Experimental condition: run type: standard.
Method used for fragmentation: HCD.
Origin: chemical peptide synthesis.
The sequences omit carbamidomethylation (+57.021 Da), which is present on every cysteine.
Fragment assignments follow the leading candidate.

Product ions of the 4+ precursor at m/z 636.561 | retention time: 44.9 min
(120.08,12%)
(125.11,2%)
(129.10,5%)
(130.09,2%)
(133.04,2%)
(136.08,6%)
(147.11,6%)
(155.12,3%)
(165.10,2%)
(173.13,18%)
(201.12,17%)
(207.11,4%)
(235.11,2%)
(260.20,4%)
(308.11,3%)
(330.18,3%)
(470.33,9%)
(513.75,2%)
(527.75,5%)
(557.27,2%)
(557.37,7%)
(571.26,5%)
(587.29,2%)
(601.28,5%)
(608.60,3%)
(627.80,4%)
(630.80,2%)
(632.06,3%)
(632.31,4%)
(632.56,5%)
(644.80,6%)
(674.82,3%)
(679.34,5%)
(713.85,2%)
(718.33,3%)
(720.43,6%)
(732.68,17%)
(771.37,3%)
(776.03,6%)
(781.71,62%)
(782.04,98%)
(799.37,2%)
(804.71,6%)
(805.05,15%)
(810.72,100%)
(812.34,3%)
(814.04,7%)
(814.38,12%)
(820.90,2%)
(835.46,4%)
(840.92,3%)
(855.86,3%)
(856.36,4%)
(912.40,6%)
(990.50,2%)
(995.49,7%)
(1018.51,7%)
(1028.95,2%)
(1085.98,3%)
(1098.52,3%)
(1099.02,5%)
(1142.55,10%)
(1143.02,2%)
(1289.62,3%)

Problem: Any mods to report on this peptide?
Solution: Negative.

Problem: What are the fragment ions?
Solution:
m/z 120.08: F immonium
m/z 129.10: y1-18
m/z 130.09: y1-17
m/z 133.04: C(cam) immonium
m/z 136.08: Y immonium
m/z 147.11: y1
m/z 173.13: a2
m/z 201.12: b2
m/z 207.11: internal SF-28
m/z 235.11: internal SF
m/z 260.20: y2
m/z 308.11: internal FC
m/z 330.18: b3-18
m/z 470.33: y4
m/z 557.37: y5
m/z 608.60: b15^3
m/z 627.80: b11^2
m/z 632.06: parent-18^4
m/z 632.31: parent-17^4
m/z 632.56: parent-17^4 isotope
m/z 679.34: y17^3
m/z 713.85: y11^2
m/z 720.43: y6
m/z 732.68: y18^3
m/z 781.71: y19^3
m/z 782.04: y19^3 isotope
m/z 810.72: y20^3
m/z 835.46: y7
m/z 912.40: b15^2
m/z 995.49: y8
m/z 1018.51: y17^2
m/z 1085.98: b18^2
m/z 1098.52: y18^2
m/z 1099.02: y18^2 isotope
m/z 1142.55: y9
m/z 1289.62: y10

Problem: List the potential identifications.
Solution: LSFCGPNKVNHFFCDYSPLLK
ID confidence: 0.99

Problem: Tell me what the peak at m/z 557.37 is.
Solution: The peak at m/z 557.37 belongs to y5, i.e. the last 5 residues (SPLLK), charge 1+.